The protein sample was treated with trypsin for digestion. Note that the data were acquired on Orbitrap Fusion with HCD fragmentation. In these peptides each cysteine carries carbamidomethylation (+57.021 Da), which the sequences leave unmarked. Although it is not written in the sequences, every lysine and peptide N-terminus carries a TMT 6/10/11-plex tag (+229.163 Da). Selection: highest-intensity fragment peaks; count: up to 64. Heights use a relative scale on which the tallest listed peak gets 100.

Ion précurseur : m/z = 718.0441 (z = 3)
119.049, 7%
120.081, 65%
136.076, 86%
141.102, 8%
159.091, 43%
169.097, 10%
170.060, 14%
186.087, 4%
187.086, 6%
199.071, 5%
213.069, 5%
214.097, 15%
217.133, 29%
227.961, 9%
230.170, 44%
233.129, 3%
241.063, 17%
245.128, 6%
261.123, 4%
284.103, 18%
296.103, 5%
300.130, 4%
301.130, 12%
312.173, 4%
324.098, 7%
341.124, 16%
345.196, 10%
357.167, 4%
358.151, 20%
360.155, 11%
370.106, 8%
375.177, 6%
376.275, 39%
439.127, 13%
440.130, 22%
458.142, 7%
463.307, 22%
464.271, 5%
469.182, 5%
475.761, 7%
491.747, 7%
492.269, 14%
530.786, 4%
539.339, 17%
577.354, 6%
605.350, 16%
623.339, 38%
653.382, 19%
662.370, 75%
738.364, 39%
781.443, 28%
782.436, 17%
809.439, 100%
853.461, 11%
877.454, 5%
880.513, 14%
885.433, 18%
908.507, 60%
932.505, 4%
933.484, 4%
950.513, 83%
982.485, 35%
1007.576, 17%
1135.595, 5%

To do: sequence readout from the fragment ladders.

Precursor: m/z 718.0441; charge: 3+; neutral mass: 2151.110 Da.

Take water plus a proton (19.018) as the start and read the y series from the C-terminus:
y1 376.275: +357.257 = K(+229.16)
y2 463.307: +87.032 = S
y3 623.339: +160.032 = C(+57.02)
y4 738.364: +115.025 = D
y5 885.433: +147.069 = F
y6 982.485: +97.052 = P
From the last y ion to the intact peptide (MH+): 1169.63 = a gap, left open

In the b series, reading runs from the N-terminus and begins at a proton (1.007):
b1 345.196: +344.189 = D with the terminal +229.16
b2 492.269: +147.073 = F
b3 605.350: +113.081 = L/I
b4 662.370: +57.020 = G
b5 809.439: +147.069 = F
b6 908.507: +99.068 = V
b7 1007.576: +99.069 = V

Joining the ladders at b 1007.576 and y 982.485: 163.06 = Y

With a calculated mass of 2151.112 Da, DFLGFVVYPFDCSK is the matched peptide. The mass differences alone cannot distinguish L from I.

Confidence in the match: 99%
Ions assigned: {"376.275": "y1", "463.307": "y2", "623.339": "y3", "312.173": "y3 2+", "738.364": "y4", "885.433": "y5", "982.485": "y6", "491.747": "y6 2+", "345.196": "b1", "492.269": "b2", "605.350": "b3", "662.370": "b4", "809.439": "b5", "908.507": "b6", "1007.576": "b7", "464.271": "a2", "577.354": "a3", "781.443": "a5", "880.513": "a6", "217.133": "internal PF-CO", "233.129": "internal YP-CO", "245.128": "internal PF", "261.123": "internal YP", "360.155": "internal PFD", "120.081": "immonium F", "136.076": "immonium Y", "230.170": "intact tag"}